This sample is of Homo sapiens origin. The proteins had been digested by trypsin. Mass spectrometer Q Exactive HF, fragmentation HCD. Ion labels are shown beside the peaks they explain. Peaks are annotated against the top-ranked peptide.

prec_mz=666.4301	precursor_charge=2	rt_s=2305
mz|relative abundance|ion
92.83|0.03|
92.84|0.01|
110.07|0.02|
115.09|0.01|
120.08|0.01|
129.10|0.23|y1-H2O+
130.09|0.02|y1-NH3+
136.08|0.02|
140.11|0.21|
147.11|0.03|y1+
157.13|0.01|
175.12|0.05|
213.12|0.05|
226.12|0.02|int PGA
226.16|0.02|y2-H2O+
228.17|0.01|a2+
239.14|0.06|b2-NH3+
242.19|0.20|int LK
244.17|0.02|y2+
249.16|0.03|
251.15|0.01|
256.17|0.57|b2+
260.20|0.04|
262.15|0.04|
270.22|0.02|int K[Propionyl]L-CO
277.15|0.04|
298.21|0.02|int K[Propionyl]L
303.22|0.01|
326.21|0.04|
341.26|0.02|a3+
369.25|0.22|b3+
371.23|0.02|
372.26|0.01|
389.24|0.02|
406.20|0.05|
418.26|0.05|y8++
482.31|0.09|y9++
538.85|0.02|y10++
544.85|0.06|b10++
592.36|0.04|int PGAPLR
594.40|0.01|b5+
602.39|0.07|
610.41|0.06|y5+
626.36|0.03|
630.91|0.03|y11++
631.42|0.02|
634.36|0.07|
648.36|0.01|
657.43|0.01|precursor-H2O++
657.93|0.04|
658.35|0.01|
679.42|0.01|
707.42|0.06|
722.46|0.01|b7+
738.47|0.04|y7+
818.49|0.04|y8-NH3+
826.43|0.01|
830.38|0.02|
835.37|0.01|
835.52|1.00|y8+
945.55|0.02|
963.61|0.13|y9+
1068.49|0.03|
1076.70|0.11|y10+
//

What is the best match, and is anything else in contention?
AK[Propionyl]LKPGAPLRPK, probability 90%

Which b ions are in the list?
b2, b3, b5, b7 and b10.

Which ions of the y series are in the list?
y1, y2, y5, y7, y8, y9, y10 and y11.